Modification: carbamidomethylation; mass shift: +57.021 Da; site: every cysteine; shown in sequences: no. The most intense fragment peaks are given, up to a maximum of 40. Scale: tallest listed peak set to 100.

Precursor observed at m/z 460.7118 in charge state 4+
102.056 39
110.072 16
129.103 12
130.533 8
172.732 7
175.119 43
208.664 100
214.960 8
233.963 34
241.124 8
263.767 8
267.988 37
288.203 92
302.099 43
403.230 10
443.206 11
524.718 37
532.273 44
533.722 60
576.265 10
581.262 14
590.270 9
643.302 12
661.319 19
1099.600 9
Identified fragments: y(1) +R (175.119) | y(2) +I (288.203) | y(3) +D (403.230) | y(4) +E (532.273) | y(5) +E (661.319) | b(9)²⁺ (533.722) | b(10)²⁺ +I (590.270) | y(5)-H2O (643.302) | b(9)-H2O²⁺ (524.718) | b(10)-H2O²⁺ (581.262) | imm E (102.056) | imm H (110.072)
First choice: KEECHHTGSIEEDIR (0.90)
Calculated mass: 1838.8217 Da | Mass error: -2.0 ppm | Matched intensity: 57% | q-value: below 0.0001 | Neutral mass: 1838.818 Da

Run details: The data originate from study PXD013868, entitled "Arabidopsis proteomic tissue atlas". In terms of species, the sample is from Arabidopsis thaliana. Tissues homogenized, trypsin digested; full proteome fractionated by hydrophilic strong anion exchange (24 fractions), phosphopeptides IMAC-enriched and basic RP fractionated; native SEC (Superose 6, 80 fractions); DDA on Q Exactive HF. The sample: strain: Columbia-0; genotype: wild type. enzyme=trypsin. Peptides were fragmented with HCD and the spectra were recorded on Q Exactive HF.